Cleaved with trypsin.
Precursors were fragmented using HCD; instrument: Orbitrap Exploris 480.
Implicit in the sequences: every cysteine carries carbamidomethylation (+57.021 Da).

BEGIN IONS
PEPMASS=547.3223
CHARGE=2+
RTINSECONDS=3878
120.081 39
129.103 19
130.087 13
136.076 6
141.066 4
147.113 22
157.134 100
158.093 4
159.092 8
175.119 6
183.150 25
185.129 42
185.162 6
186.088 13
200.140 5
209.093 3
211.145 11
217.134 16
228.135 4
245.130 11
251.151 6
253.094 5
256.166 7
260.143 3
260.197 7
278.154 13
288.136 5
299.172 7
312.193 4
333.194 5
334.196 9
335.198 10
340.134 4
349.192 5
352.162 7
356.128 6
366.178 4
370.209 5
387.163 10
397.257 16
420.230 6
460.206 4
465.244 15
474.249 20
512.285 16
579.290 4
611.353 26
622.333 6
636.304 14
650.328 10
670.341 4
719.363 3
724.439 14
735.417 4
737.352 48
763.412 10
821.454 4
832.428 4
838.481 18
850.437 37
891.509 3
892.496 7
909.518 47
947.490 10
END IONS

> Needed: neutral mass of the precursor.
The expression (m/z − 1.00728) × 2 evaluates to 1092.630 Da.

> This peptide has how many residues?
The peptide has 10 residues.

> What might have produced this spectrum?
1. AIANIVDHLK: 99%

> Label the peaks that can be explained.
y1-18 129.103 | y1-17 130.087 | y1 147.113 | a2 157.134 | internal AN-28 158.093 | b2 185.129 | internal AN 186.088 | internal NI-28 200.140 | internal NI 228.135 | internal HL 251.151 | internal DH 253.094 | b3 256.166 | y2 260.197 | internal IAN 299.172 | internal VDH 352.162 | internal DHL 366.178 | b4 370.209 | y3 397.257 | internal IVDH 465.244 | y4 512.285 | y5 611.353 | y6 724.439 | y7-17 821.454 | y7 838.481 | y8-18 891.509 | y8-17 892.496 | y8 909.518
Looks chimeric with: FPLTSEAAMK (2+, m/z 547.78): b2 245.130 | y2 278.154 | y3 349.192 | y4 420.230 | y6 636.304 | y7 737.352 | y8 850.437 | y9 947.490